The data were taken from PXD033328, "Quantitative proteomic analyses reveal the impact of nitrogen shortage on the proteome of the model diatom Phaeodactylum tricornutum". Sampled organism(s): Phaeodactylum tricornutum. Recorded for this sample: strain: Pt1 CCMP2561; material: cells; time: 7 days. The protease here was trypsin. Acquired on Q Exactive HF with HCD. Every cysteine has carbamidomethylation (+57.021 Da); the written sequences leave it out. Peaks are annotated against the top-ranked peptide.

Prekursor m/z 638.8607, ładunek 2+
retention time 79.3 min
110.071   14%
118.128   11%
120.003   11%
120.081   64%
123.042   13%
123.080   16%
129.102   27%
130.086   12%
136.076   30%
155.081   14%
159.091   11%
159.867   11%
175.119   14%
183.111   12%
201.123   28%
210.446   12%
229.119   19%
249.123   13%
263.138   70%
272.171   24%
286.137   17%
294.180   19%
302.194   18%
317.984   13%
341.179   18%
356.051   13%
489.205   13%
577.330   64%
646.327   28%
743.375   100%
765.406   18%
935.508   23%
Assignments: y_2 +FK (294.180); y_5 +PSV (577.330); y_7 +ST (765.406); y_9 +GL (935.508); b_2 +ID (229.119); y_1-H2O (129.102); y_1-NH3 (130.086); a_2 (201.123); internal DIG (286.137); immonium F (120.081)
Top candidate: IDIGLSTPSVFK
Confidence: fairly high, 90%
Alternatives: none close
Mods: none; Calculated monoisotopic mass: 1275.7075 Da; Error: -0.5 ppm; Backbone bonds with an ion: 5 of 11; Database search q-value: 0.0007; Protein match: 4-(cytidine 5'-diphospho)-2-C-methyl-D-erythritol kinase (CMK, B7FUR0); Residues the ladder does not order: I1-D2, G4-L5, S6-T7, P8-V10, F11-K12